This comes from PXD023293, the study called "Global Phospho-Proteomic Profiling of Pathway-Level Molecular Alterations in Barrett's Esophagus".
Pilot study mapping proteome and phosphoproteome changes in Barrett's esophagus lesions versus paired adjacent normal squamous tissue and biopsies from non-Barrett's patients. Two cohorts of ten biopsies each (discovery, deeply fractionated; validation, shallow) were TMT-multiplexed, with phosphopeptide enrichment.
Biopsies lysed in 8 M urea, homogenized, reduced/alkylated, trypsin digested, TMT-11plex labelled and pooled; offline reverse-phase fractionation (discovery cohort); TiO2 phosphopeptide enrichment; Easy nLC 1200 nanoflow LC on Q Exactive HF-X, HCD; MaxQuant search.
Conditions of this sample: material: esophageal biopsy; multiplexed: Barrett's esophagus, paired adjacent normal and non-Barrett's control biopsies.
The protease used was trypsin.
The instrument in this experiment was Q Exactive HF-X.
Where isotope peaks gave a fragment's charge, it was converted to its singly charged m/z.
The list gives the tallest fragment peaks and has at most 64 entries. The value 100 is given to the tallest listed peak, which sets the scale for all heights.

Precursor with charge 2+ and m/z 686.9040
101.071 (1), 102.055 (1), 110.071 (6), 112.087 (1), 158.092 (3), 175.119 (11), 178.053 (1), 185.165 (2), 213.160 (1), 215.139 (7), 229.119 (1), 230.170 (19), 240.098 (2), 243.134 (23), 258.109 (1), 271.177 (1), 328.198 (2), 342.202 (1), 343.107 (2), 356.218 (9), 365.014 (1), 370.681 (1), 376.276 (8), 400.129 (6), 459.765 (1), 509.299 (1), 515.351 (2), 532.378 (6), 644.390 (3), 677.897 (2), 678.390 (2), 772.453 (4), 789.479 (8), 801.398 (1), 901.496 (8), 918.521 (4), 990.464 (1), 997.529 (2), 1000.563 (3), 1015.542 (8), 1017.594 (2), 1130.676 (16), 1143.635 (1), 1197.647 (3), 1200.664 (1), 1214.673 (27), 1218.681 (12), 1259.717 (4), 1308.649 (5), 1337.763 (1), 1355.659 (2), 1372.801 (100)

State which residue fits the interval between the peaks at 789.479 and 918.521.
The gap comes to 129.042. The residue that fits is glutamate (E), residue mass 129.043.

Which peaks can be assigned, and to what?
- 376.276: y1 +K(tmt)
- 532.378: y2 +R
- 789.479: y4 +QE
- 918.521: y5 +E
- 459.765: y5++
- 1017.594: y6 +V
- 509.299: y6++
- 1130.676: y7 +L
- 1259.717: y8 +E
- 243.134: b2 +LE
- 356.218: b3 +L
- 997.529: b8
- 515.351: y2-NH3
- 644.390: y3-NH3
- 772.453: y4-NH3
- 901.496: y5-NH3
- 1000.563: y6-NH3
- 215.139: a2
- 677.897: precursor-H2O++
- 678.390: precursor-NH3++
- 1372.801: precursor
- 342.202: int. ELV
- 101.071: imm. Q
- 102.055: imm. E
- 112.087: imm. R-NH3
- 230.170: tag ion

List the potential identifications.
- LELVEQERK(tmt)	99%

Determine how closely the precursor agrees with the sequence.
Using the theoretical m/z of 686.9035, one obtains an error of +0.7 ppm.

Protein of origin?
Periplakin (PPL, O60437), residues 1193 to 1201.